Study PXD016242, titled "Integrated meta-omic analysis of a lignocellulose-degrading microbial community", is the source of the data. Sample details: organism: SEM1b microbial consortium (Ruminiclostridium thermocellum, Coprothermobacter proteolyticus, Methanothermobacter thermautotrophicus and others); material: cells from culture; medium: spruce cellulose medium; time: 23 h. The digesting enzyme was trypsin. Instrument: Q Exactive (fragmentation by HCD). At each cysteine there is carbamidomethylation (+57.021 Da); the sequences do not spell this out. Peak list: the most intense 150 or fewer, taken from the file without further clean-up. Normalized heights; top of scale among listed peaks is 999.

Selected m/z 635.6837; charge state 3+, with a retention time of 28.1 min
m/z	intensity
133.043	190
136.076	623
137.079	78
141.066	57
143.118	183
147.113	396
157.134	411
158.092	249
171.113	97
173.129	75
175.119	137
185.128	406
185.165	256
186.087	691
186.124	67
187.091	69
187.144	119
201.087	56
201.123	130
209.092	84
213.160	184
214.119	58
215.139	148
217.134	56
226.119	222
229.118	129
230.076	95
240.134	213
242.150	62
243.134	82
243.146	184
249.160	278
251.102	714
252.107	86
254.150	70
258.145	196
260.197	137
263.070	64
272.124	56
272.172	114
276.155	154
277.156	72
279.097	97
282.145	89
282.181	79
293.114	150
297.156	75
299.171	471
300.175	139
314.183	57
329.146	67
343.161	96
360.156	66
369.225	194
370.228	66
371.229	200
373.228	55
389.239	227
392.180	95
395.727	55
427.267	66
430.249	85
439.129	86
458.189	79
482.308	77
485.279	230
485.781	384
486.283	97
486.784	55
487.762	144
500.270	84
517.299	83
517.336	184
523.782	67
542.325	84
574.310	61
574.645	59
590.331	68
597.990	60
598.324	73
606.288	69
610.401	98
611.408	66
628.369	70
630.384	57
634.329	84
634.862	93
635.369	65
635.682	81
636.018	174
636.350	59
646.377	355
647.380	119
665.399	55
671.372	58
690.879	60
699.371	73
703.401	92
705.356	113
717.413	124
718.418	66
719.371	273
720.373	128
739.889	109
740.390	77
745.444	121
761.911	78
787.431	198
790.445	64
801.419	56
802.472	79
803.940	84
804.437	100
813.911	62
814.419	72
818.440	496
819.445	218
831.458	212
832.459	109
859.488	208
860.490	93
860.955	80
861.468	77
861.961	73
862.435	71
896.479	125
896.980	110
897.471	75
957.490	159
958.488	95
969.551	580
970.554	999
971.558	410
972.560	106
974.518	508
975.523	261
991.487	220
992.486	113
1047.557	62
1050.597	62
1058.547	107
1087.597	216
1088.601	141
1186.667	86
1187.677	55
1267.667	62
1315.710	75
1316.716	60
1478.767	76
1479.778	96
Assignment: IANKYEVIDNVEKLEK
ID confidence: confident, 99%
Elemental formula: C85H141N21O28
Bonds covered: 15 of 15
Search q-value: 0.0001
From protein: Aldehyde-alcohol dehydrogenase (Cthe_0423, A3DCI2)
Species: Acetivibrio thermocellus
Stretches of unproven order: none
Peak annotations:
136.076: immonium Y
974.518: y(8)+
818.440: b(7)+
299.171: b(3)+
157.134: a(2)+
185.128: b(2)+
147.113: y(1)+
646.377: y(5)+
719.371: b(6)+
975.523: y(8)+ 13C
389.239: y(3)+
819.445: b(7)+ 13C
1087.597: y(9)+
859.488: y(7)+
371.229: y(3)-H2O+
258.145: y(2)-H2O+
517.336: y(4)+
636.018: parent+++ 13C
957.490: y(8)-NH3+
276.155: y(2)+
487.762: y(8)++
1088.601: y(9)+ 13C
300.175: b(3)+ 13C
720.373: b(6)+ 13C
896.479: y(15)++
745.444: y(6)+
647.380: y(5)+ 13C
896.980: y(15)++ 13C
739.889: y(12)++
804.437: y(13)++ 13C
343.161: internal-IDN
1479.778: y(12)+ 13C
392.180: internal-YEV
958.488: y(8)-NH3+ 13C
860.490: y(7)+ 13C
282.145: b(3)-NH3+
1186.667: y(10)+
430.249: y(7)++
803.940: y(13)++
500.270: internal-EKLE
635.682: parent+++
860.955: y(14)++
458.189: internal-DNVE
137.079: immonium Y 13C
740.390: y(12)++ 13C
1478.767: y(12)+
1315.710: y(11)+
598.324: y(15)+++ 13C
628.369: y(5)-H2O+
590.331: b(5)+
523.782: b(9)++
329.146: internal-DNV
427.267: b(4)+
790.445: a(7)+
574.310: y(14)+++
597.990: y(15)+++
1316.716: y(11)+ 13C
636.350: parent+++ 13C2
574.645: y(14)+++ 13C
314.183: internal-ANK
801.419: b(7)-NH3+
373.228: y(6)++
1187.677: y(10)+ 13C